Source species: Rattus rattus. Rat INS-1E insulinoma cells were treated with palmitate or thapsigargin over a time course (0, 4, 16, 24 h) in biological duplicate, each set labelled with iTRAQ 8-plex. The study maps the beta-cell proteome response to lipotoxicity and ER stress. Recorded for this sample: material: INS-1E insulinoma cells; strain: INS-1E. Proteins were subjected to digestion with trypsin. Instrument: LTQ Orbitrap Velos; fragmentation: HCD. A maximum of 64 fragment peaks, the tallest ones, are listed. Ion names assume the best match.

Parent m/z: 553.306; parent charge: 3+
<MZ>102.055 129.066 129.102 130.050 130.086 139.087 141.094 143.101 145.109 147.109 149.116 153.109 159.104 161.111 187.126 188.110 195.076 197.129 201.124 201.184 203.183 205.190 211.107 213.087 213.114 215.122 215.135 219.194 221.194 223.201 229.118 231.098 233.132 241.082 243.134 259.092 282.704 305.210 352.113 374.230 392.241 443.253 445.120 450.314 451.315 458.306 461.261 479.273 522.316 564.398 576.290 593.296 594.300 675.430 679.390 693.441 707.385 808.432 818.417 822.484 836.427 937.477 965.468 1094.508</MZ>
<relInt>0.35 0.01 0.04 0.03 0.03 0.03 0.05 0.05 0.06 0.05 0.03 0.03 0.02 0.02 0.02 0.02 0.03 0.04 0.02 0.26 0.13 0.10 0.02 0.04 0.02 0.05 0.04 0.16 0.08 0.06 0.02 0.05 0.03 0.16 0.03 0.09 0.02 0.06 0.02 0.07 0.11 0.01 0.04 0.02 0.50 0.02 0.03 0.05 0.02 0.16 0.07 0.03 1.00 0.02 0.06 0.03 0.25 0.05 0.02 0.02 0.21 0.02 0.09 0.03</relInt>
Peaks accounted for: y1 451.315, y2 564.398, y2^2 282.704, y3 693.441, y4 822.484, b1 392.241, b2 479.273, b3 594.300, b4 707.385, b5 836.427, b6 965.468, b7 1094.508, y3-H2O 675.430, b2-H2O 461.261, b3-H2O 576.290, b5-H2O 818.417, a4 679.390, a5 808.432, a6 937.477, internal DL-CO 201.124, internal LE-CO 215.135, internal DL 229.118, internal EE-CO 231.098, internal EE-H2O 241.082, internal LE 243.134, internal EE 259.092, Imm-E 102.055, cleaved tag 305.210
Interpretation: [iTRAQ8plex]-SSDLEEELK[iTRAQ8plex]
Probability correct: 0.99
Other candidates: none in contention
PTMs: an iTRAQ 8-plex tag on the N-terminus and an iTRAQ 8-plex tag on K9 | Elemental formula: C57[13C]14H120N16[15N]2O26 | Matched intensity: 67% | Bond coverage: 8 of 8 | From protein: Tropomyosin alpha-4 chain (Tpm4, P09495) | Neutral mass: 1656.896 Da | Order taken from the database: none